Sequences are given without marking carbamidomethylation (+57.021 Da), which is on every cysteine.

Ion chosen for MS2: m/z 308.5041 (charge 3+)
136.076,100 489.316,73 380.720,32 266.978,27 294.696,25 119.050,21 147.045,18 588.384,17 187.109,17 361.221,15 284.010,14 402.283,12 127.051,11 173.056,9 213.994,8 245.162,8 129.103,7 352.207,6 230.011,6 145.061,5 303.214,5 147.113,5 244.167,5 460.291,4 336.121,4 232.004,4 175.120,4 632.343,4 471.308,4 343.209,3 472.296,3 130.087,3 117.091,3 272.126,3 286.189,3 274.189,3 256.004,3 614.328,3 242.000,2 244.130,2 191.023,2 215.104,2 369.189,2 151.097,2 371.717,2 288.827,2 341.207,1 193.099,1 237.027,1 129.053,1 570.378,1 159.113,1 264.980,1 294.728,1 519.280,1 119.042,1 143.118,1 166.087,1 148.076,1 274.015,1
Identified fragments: 136.076 imm(Y), 489.316 y4, 380.720 y7^2, 294.696 y5^2, 588.384 y5, 187.109 int. VS, 402.283 y3, 173.056 int. GD, 245.162 y4^2, 129.103 y1-H2O, 352.207 y6^2, 145.061 int. GD-CO, 303.214 y2, 147.113 y1, 336.121 b3, 471.308 y4-H2O, 343.209 int. SVR, 130.087 y1-NH3, 272.126 int. GDV, 286.189 y2-NH3, 215.104 int. DV, 371.717 y7-H2O^2, 193.099 a2, 570.378 y5-H2O, 159.113 int. VS-CO
Proposed peptides:
  YGDVSVRK - 99%
Modifications: none; Calculated mass: 922.4872 Da; Precursor mass error: +3.5 ppm; Intensity explained: 66%; From protein: Polypeptide N-acetylgalactosaminyltransferase 13 (GALNT13, Q8IUC8); Residues: 392-399; Order taken from the database: none

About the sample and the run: Species: Homo sapiens. Spectra were acquired by HCD fragmentation.